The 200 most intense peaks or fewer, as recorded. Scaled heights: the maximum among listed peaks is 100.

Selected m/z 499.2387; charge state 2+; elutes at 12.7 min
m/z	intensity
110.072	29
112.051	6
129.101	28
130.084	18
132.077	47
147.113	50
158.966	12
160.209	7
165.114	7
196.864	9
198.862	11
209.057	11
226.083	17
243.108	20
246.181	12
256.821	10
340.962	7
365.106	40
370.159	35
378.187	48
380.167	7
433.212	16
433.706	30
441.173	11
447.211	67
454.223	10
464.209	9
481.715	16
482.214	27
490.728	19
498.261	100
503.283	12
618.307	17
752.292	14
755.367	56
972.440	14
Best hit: NQHDEQVK (0.99)
Chemical formula: C40H64N14O16 | Monoisotopic mass: 996.4625 Da | Precursor mass error: +0.4 ppm | Intensity explained: 46% | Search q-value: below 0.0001 | Residues the ladder does not order: N1-Q2, E5-Q6
What each peak is: y1 at 147.113 | y2 at 246.181 | y4 at 503.283 | y5 at 618.307 | y6 at 755.367 | y6^2 at 378.187 | b2 at 243.108 | b3 at 380.167 | b6 at 752.292 | y1-18 at 129.101 | y1-17 at 130.084 | y7-18^2 at 433.212 | y7-17^2 at 433.706 | b2-17 at 226.083 | parent-17^2 at 490.728 | imm. H at 110.072

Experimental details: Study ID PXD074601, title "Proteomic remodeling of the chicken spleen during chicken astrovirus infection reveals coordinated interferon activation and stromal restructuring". The analysed material came from Gallus gallus. The sample: strain: specific-pathogen-free White Leghorn; material: spleen; time: 4 days post-infection. The protease here was trypsin. Note that the instrument was Q Exactive.